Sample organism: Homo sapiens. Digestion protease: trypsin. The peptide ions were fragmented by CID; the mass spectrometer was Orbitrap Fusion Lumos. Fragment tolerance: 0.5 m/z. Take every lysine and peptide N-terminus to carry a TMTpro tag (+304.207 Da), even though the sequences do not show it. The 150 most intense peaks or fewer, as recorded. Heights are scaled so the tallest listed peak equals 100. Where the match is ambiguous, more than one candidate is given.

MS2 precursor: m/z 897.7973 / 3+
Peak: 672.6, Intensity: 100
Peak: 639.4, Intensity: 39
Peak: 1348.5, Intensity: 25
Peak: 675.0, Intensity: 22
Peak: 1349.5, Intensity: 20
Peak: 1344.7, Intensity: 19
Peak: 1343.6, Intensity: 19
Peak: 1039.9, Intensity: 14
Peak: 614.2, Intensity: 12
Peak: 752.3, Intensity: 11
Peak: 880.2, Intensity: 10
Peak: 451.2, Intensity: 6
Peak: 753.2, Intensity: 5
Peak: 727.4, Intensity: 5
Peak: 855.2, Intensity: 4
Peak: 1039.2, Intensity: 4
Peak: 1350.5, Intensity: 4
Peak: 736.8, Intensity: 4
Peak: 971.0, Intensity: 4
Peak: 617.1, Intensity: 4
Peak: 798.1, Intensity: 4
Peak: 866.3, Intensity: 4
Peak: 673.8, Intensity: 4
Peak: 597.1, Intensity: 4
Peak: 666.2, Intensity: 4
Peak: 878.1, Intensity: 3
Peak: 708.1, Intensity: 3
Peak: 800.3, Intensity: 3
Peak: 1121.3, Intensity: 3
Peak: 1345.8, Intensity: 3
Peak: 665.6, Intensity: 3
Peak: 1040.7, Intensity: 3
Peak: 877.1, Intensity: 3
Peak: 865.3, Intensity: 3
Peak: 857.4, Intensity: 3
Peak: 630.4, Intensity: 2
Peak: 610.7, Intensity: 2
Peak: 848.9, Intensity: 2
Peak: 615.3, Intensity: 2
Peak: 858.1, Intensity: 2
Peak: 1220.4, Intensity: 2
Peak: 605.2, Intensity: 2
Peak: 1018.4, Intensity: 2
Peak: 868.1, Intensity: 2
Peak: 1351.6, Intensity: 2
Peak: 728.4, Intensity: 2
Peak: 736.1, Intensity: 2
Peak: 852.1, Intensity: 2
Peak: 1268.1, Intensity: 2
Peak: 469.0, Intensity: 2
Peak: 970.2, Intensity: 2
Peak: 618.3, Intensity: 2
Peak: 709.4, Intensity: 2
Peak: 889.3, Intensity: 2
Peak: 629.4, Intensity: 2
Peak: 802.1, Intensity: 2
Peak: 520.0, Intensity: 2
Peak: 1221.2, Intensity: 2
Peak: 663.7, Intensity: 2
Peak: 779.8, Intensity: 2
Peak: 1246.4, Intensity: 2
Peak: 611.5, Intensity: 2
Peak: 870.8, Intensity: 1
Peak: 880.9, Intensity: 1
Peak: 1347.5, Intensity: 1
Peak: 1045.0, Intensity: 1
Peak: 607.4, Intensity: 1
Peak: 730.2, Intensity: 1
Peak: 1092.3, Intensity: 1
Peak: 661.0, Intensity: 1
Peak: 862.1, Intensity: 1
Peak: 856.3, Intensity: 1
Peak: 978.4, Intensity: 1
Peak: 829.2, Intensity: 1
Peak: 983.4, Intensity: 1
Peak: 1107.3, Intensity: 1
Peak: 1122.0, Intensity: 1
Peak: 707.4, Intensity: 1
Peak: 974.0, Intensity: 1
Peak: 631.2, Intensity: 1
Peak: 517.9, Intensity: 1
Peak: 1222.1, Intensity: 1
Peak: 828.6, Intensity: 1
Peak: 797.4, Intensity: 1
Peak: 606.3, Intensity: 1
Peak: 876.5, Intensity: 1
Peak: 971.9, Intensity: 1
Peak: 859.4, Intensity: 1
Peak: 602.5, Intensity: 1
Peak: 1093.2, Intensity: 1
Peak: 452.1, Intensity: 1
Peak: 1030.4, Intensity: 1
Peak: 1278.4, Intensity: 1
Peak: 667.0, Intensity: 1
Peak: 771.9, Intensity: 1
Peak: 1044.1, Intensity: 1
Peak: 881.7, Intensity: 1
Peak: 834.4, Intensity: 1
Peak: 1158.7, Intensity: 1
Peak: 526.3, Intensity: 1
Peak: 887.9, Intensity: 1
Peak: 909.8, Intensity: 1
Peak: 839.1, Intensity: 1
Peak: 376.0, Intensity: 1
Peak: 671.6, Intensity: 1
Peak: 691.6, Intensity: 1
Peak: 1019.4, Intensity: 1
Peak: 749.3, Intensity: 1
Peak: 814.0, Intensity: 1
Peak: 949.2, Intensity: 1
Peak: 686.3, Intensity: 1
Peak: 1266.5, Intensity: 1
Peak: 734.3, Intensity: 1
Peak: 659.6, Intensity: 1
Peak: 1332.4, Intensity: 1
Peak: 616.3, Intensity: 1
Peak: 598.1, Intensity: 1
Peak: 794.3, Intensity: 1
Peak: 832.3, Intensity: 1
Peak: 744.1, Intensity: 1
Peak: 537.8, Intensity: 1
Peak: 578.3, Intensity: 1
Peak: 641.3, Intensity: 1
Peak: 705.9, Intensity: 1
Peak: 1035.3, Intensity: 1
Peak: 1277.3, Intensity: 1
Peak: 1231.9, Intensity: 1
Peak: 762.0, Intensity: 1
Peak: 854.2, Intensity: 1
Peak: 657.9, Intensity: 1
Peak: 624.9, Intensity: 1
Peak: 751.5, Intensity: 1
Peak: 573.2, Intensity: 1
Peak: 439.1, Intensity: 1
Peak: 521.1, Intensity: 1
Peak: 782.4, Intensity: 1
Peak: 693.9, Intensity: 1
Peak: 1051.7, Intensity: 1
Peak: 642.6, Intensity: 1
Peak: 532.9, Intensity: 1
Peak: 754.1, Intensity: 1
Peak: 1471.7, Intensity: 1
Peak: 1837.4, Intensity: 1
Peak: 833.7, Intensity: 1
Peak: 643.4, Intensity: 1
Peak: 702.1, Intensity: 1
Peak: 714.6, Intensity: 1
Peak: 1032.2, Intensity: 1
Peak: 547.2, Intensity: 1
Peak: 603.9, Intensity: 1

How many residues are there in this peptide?
Length: 19 residues.

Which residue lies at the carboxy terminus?
That is lysine (K).

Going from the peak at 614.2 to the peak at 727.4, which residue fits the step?
Taking the difference yields 113.2, in agreement with leucine or isoleucine (L/I), residue mass 113.1.

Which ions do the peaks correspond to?
451.2 y1+, 614.2 y2+, 727.4 y3+, 1018.4 y5+, 1343.6 y8+, 672.6 y8++, 736.8 y10++, 800.3 y11++, 857.4 y13++, 605.2 b3+, 752.3 b4+, 1220.4 b9+, 610.7 b9++, 639.4 b10++, 1348.5 b11+, 675.0 b11++, 1039.9 b17++, 665.6 b11-H2O++, 452.1 y1+ isotope, 606.3 b3+ isotope, 615.3 y2+ isotope, 728.4 y3+ isotope, 753.2 b4+ isotope, 1019.4 y5+ isotope, 1221.2 b9+ isotope, 1344.7 y8+ isotope, 1349.5 b11+ isotope

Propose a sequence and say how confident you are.
ATQM[Oxidation]PEGGQGAPPMYQLYK, probability 0.99

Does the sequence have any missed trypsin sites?
Missed cleavages: none.